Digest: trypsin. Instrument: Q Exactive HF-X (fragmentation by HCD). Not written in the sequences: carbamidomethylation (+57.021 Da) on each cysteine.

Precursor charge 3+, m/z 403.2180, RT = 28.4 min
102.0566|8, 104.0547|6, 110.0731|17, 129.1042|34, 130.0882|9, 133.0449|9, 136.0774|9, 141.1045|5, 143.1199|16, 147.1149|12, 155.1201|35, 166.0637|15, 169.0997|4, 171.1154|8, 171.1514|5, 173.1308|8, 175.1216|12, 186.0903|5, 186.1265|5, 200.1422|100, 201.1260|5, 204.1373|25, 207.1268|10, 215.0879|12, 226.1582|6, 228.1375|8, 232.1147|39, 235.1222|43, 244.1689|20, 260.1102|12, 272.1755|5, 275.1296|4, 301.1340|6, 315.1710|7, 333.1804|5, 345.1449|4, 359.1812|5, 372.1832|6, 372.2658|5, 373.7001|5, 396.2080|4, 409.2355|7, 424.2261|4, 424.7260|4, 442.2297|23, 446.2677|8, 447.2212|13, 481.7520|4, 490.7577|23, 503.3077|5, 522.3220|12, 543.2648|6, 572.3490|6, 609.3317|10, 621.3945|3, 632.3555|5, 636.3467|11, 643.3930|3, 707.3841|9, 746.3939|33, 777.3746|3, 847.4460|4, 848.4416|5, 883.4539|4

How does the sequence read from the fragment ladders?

The uncharged mass of the precursor at m/z 403.2180 (3+) is 1206.632 Da.

y series, reading in from the C-terminus, initial value water plus a proton (19.018):
y1 147.1149: +128.0971 = K
y2 204.1373: +57.0224 = G
y3 333.1804: +129.0431 = E
y4 446.2677: +113.0873 = L/I
y5 609.3317: +163.0640 = Y
y6 746.3939: +137.0622 = H
y7 883.4539: +137.0600 = H
Final y -> MH+: 324.19 = a gap, not read here

What the steps support is <gap 324.19>HHYLEGK; they leave the rest open. L = Leu or Ile.

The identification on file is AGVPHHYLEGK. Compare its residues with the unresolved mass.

AGVP weighs 324.180, for the gap of 324.19.
The whole peptide comes to 1206.615 Da, against 1206.632 measured.

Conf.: 0.99
Identified fragments:
y1: 147.1149
y2: 204.1373
y3: 333.1804
y4: 446.2677
y5: 609.3317
y6: 746.3939
y6 2+: 373.7001
y7: 883.4539
y7 2+: 442.2297
y8 2+: 490.7577
b3: 228.1375
y1-H2O: 129.1042
y1-NH3: 130.0882
y2-H2O: 186.1265
y3-H2O: 315.1710
y8-H2O 2+: 481.7520
a3: 200.1422
internal-PHH: 372.1832
internal-HYLE: 543.2648
internal-PHHYLE: 777.3746
immonium E: 102.0566
immonium H: 110.0731
immonium Y: 136.0774
Probably co-isolated: CVVTNEMKPK, 3+, precursor 402.54. Ions: y2 244.1689, b2 260.1102, b3 359.1812, y3 372.2658, y4 503.3077, y5 632.3555, y7 847.4460